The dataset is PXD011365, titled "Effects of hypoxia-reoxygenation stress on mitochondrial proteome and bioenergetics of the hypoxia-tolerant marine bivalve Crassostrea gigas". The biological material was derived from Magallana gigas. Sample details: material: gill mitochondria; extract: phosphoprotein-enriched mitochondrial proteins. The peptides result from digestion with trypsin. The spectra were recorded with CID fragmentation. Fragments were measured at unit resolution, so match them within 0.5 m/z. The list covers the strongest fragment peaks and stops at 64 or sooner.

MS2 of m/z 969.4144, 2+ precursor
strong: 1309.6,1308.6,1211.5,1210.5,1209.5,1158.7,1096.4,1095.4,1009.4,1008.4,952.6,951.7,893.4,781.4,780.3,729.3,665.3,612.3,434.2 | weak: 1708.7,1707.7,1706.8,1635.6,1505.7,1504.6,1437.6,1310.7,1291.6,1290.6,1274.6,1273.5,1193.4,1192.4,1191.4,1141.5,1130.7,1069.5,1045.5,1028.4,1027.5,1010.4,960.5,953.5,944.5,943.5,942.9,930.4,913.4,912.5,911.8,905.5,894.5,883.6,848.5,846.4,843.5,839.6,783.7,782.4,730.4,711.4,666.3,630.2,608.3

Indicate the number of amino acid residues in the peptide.
Its length is 17 residues.

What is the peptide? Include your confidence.
1. ELEEEVNSDLDGC[+71.0371]MAGR (high, 90%)

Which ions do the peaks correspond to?
434.2 y4
608.3 y5
665.3 y6
780.3 y7
893.4 y8
1008.4 y9
1095.4 y10
1209.5 y11
1308.6 y12
1437.6 y13
783.7 y14++
848.5 y15++
630.2 b5
729.3 b6
843.5 b7
930.4 b8
1045.5 b9
1273.5 b11
1504.6 b13
1635.6 b14
1191.4 y11-H2O
1290.6 y12-H2O
612.3 b5-H2O
711.4 b6-H2O
912.5 b8-H2O
913.4 b8-NH3
1027.5 b9-H2O
1141.5 b10-NH3
960.5 precursor-H2O++
666.3 y6 isotope
730.4 b6 isotope
781.4 y7 isotope
894.5 y8 isotope
1009.4 y9 isotope
1096.4 y10 isotope
1192.4 y11-H2O isotope
1210.5 y11 isotope
1274.6 b11 isotope
1309.6 y12 isotope
1505.7 b13 isotope

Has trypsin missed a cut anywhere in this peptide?
Count: 0.